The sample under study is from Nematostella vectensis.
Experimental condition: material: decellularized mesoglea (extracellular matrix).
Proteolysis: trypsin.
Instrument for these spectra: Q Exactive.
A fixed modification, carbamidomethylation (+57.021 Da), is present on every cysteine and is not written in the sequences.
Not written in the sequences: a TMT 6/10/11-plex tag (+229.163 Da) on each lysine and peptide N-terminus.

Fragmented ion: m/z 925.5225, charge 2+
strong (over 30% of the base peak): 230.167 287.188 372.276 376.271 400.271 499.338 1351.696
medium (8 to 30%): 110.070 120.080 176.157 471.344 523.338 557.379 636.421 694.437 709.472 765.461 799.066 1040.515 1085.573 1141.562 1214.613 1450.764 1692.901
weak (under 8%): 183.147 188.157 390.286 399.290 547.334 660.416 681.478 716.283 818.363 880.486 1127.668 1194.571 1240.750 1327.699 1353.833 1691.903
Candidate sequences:
1. GIVPITCDELFK [very strong, 99%]
PTMs: only the fixed ones | Molecular formula: C79[13C]8H142N16[15N]2O23S | Calculated monoisotopic mass: 1849.0425 Da | Precursor mass error: -6.5 ppm | Matched intensity: 79% | Bonds covered: 10 of 11 | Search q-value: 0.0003 | Protein: Kinesin-like protein 6 (NEMVEDRAFT_v1g245960, A7SL10)
Matched peaks:
  120.080 imm(F)
  230.167 cleaved tag
  287.188 b(1)
  372.276 a(2)
  376.271 y(1)
  400.271 b(2)
  471.344 a(3)
  499.338 b(3)
  523.338 y(2)
  636.421 y(3)
  681.478 a(5)
  709.472 b(5)
  716.283 int. PITCDE
  765.461 y(4)
  880.486 y(5)
  1040.515 y(6)
  1085.573 b(8)
  1141.562 y(7)
  1214.613 b(9)
  1327.699 b(10)
  1351.696 y(9)
  1450.764 y(10)